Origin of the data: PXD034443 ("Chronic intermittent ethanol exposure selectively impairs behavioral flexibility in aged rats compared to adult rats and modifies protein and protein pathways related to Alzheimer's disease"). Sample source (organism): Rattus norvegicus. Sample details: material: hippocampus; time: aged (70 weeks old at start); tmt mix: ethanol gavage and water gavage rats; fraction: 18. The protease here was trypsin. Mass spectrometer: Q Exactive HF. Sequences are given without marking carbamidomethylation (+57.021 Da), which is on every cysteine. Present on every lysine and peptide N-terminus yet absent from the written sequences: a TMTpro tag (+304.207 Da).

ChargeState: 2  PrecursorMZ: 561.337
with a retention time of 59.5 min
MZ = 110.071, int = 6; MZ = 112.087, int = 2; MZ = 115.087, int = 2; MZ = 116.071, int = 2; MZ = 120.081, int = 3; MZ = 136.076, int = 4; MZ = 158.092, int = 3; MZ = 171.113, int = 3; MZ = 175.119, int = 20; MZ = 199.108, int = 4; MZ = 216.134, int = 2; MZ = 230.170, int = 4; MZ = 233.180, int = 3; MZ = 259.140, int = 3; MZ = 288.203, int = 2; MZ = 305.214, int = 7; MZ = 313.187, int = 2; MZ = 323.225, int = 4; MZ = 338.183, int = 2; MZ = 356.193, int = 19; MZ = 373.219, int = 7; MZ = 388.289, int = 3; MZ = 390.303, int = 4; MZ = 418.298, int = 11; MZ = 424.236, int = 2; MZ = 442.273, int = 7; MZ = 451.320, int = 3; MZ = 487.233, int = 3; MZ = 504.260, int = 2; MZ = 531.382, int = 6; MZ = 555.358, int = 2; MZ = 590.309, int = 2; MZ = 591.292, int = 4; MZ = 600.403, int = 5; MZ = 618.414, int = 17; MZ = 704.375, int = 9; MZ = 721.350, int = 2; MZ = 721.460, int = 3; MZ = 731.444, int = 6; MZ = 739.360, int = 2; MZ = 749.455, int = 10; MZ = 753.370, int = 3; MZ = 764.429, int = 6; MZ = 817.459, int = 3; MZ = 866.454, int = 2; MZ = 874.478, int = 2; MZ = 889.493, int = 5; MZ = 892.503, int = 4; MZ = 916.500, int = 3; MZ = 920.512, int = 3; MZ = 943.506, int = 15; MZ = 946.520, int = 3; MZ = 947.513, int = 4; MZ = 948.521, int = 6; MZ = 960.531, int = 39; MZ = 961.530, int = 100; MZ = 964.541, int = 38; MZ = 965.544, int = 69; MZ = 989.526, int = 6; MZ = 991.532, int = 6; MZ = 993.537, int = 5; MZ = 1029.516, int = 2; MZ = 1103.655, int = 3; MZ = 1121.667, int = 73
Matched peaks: 175.119 is y1+ +R; 373.219 is y3+ +PT; 504.260 is y4+ +M; 591.292 is y5+ +S; 704.375 is y6+ +L; 418.298 is b1+ +L; 531.382 is b2+ +L; 618.414 is b3+ +S; 749.455 is b4+ +M; 158.092 is y1-NH3+; 259.140 is y2-NH3+; 356.193 is y3-NH3+; 487.233 is y4-NH3+; 600.403 is b3-H2O+; 731.444 is b4-H2O+; 390.303 is a1+; 721.460 is a4+; 1121.667 is parent+; 112.087 is imm R-NH3; 305.214 is intact tag
Ranked matches:
  LLSMPTR (prob. 0.99)
Molecular formula: C43[13C]7H89N11[15N]2O13S | Explained intensity: 35% | Bonds covered: 5 of 6 | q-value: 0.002 | Peptide ends: one end was not made by the enzyme